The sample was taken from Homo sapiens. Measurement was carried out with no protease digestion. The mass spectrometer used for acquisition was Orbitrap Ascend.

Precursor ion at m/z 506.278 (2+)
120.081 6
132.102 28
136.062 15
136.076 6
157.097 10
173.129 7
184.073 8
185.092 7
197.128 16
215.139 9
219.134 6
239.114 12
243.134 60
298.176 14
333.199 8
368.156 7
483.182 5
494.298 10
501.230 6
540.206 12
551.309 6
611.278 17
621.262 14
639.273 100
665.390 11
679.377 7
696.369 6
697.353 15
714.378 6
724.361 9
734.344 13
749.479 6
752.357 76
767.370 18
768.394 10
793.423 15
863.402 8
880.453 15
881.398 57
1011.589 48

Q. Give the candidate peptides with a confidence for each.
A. SPLPVGQNSL
ID confidence: very high, 99%

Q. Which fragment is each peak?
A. 132.102 y1; 157.097 a2; 185.092 b2; 219.134 y2; 298.176 b3; 494.298 b5; 501.230 y5-NH3; 679.377 b7; 696.369 y7-H2O; 697.353 y7-NH3; 714.378 y7; 793.423 b8; 880.453 b9
Probably mixed in: THEDGVLEL (2+), giving 239.114 b2; 368.156 b3; 483.182 b4; 540.206 b5; 639.273 b6; 752.357 b7; 881.398 b8